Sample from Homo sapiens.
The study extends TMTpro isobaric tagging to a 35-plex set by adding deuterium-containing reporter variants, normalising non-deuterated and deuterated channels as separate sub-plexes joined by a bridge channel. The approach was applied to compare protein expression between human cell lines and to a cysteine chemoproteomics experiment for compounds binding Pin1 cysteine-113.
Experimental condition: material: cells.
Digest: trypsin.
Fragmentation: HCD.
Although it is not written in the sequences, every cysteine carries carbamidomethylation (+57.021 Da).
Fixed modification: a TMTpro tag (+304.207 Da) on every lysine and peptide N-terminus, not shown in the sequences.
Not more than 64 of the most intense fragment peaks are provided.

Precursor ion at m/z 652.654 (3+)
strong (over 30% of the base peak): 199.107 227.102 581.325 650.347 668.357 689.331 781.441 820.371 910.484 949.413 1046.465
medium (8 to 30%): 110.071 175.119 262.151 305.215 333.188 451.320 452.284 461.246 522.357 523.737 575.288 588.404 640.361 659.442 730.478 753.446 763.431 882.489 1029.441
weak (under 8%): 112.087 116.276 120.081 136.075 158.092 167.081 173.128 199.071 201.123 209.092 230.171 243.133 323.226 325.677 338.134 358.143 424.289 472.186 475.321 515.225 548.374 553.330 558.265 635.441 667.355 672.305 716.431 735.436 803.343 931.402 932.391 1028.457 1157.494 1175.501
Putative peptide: FESLEPEMNNQASR
Est. probability: 0.99
PTMs: only the fixed ones | Chemical formula: C76[13C]7H131N21[15N]2O29S | Theoretical neutral mass: 1954.9379 Da | Explained intensity: 84% | Backbone bonds with an ion: 13 of 13 | Protein's organism: Homo sapiens | Measured neutral mass: 1954.940 Da
Explained peaks:
y1: 175.119
y2: 262.151
y3: 333.188
y4: 461.246
y5: 575.288
y6: 689.331
y7: 820.371
y8: 949.413
y9: 1046.465
y9++: 523.737
y10: 1175.501
b1: 452.284
b2: 581.325
b3: 668.357
b4: 781.441
b5: 910.484
y1-NH3: 158.092
y5-NH3: 558.265
y6-NH3: 672.305
y7-NH3: 803.343
y8-H2O: 931.402
y8-NH3: 932.391
y9-H2O: 1028.457
y9-NH3: 1029.441
y9-NH3++: 515.225
y10-H2O: 1157.494
b3-H2O: 650.347
b4-H2O: 763.431
a1: 424.289
a2: 553.330
a3: 640.361
a4: 753.446
a5: 882.489
int. SL-CO: 173.128
int. EP-CO: 199.107
int. SL: 201.123
int. EP-H2O: 209.092
int. EP: 227.102
int. LE: 243.133
int. PEM: 358.143
int. PEMN: 472.186
imm R-NH3: 112.087
imm F: 120.081
tag ion: 305.215